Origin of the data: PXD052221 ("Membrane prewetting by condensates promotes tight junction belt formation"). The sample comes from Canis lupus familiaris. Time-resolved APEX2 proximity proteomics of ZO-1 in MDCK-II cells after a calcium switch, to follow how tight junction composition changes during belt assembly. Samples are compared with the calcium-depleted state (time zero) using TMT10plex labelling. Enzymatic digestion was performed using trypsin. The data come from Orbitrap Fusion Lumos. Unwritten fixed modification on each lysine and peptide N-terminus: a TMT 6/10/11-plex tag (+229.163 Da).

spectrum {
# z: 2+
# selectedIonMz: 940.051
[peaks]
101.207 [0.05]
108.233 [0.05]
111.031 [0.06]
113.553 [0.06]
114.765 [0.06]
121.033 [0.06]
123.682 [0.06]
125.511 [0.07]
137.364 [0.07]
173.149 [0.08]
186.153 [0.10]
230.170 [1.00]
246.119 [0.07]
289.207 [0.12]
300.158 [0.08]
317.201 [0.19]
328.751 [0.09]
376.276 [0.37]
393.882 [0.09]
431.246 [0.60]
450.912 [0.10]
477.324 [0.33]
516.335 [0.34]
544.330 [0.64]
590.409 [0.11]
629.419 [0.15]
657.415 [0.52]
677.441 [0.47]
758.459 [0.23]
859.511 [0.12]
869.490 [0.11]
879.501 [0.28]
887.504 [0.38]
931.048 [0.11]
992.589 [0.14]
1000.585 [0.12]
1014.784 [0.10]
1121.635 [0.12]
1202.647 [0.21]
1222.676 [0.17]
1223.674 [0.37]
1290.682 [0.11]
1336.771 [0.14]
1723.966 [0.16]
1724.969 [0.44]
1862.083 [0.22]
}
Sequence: SNLLTELSDSLTK
Assignment confidence: probable
PTMs: only the fixed ones; Formula: C76[13C]8H145N17[15N]2O28; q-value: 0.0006; Source protein: Protein UXT (UXT, A0A8I3QYI6); Protein's organism: Canis lupus; Observed mass: 1878.087 Da; Order taken from the database: S8-D9
Marked peaks: 230.170 = tag ion; 544.330 = b3; 431.246 = b2; 657.415 = b4; 677.441 = y4; 887.504 = b6; 376.276 = y1; 516.335 = a3; 477.324 = y2; 879.501 = y6; 758.459 = b5; 1202.647 = b9; 317.201 = b1; 1222.676 = y9; 629.419 = a4; 992.589 = y7; 1000.585 = b7; 859.511 = a6; 1121.635 = y8; 289.207 = a1; 869.490 = b6-18; 590.409 = y3; 931.048 = p-18^2